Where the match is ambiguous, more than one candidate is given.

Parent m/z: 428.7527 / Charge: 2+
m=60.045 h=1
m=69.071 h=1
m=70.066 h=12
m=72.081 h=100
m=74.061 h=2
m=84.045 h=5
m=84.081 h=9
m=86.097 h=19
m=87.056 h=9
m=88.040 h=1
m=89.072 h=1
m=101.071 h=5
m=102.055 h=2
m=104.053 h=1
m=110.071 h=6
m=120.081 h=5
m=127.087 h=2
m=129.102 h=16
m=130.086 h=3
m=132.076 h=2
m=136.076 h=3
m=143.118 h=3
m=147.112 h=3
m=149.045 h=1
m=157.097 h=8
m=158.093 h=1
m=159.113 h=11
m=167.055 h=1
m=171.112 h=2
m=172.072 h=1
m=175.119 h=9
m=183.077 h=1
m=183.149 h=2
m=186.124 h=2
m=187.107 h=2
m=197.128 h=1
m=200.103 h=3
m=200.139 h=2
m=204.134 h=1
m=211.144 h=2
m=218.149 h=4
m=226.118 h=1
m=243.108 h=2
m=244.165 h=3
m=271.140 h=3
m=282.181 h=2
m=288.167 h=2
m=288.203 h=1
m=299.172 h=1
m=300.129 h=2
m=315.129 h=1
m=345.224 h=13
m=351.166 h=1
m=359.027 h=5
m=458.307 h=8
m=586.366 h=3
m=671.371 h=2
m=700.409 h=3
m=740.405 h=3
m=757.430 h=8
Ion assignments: 72.081 is Imm-V, 84.045 is Imm-Q-NH3, 86.097 is Imm-L/I, 87.056 is Imm-N, 101.071 is Imm-Q, 129.102 is a(2), 143.118 is int LG-CO, 157.097 is b(2), 158.093 is y(1)-NH3, 171.112 is int LG, 172.072 is int GN, 175.119 is y(1), 243.108 is int NQ, 271.140 is b(3), 288.203 is y(2), 299.172 is int QLG, 300.129 is int GNQ, 345.224 is y(3), 458.307 is y(4), 586.366 is y(5), 700.409 is y(6), 740.405 is y(7)-NH3, 757.430 is y(7)
Candidate: VGNQLGLR
Conf.: 0.99
Mods: none
Molecular formula: C36H65N13O11
Theoretical neutral mass: 855.4926 Da
Bond coverage: 7 of 7
Protein: Pyrimidine/purine nucleotide 5'-monophosphate nucleosidase (ppnN, P0ADS0)
Position in protein: 170-177
Protein's organism: Escherichia coli
Precursor neutral mass: 855.491 Da
Residues the ladder does not order: none

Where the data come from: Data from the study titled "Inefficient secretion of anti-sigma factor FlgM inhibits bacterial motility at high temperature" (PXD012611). Organism: Escherichia coli. The study compares the proteome and transcriptome of Escherichia coli grown at 37°C and at febrile 42°C to explain why motility drops at high temperature. Proteomes were measured by data-independent acquisition, with a project-specific spectral library built from a pooled peptide sample split into high-pH fractions. Recorded for this sample: run type: fraction series; material: cells; pool: peptides of all growth temperatures (37°C and 42°C); extract: high pH reversed-phase peptide fraction. For digestion, trypsin was used. Spectra from Q Exactive.